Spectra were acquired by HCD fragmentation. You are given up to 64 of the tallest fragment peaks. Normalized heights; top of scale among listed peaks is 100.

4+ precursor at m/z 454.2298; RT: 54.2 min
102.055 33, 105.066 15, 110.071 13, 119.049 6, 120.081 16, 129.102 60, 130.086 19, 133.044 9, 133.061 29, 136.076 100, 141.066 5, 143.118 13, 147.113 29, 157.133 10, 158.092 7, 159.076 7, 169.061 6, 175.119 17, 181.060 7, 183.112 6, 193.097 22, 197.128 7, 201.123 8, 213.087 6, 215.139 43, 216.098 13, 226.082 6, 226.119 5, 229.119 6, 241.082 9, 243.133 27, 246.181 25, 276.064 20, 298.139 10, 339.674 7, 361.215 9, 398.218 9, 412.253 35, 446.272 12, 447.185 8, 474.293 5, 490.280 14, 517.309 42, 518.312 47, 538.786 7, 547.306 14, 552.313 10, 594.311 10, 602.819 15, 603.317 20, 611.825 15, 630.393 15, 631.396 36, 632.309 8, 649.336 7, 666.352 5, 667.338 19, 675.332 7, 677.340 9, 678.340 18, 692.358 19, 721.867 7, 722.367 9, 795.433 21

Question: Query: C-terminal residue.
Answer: Lysine, symbol K.

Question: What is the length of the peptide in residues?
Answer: Its length is 15 residues.

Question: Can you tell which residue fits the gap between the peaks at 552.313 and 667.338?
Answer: The residue mass of aspartate (D) is 115.027, which matches the gap of 115.025.

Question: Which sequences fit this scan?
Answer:
1. LEEGYENAIKDYNKK (prob. 99%)

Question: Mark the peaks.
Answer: 102.055 (E immonium), 129.102 (y1-H2O), 130.086 (y1-NH3), 136.076 (Y immonium), 147.113 (y1), 215.139 (a2), 243.133 (b2), 398.218 (y6^2+), 490.280 (y8^2+), 538.786 (y9-NH3^2+), 547.306 (y9^2+), 552.313 (y4), 602.819 (y10-H2O^2+), 603.317 (y10-H2O^2+ isotope), 611.825 (y10^2+), 667.338 (y5), 721.867 (y12^2+), 722.367 (y12^2+ isotope), 795.433 (y6)

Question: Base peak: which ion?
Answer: mz=136.076; ion=Y immonium; description=the immonium ion of tyrosine

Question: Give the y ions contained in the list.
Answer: y1, y4, y5, y6, y8, y9, y10 and y12.

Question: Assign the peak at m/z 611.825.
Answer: The ion at m/z 611.825 is y10^2+, corresponding to the last 10 residues (ENAIKDYNKK), charge 2+.

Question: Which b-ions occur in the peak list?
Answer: b2.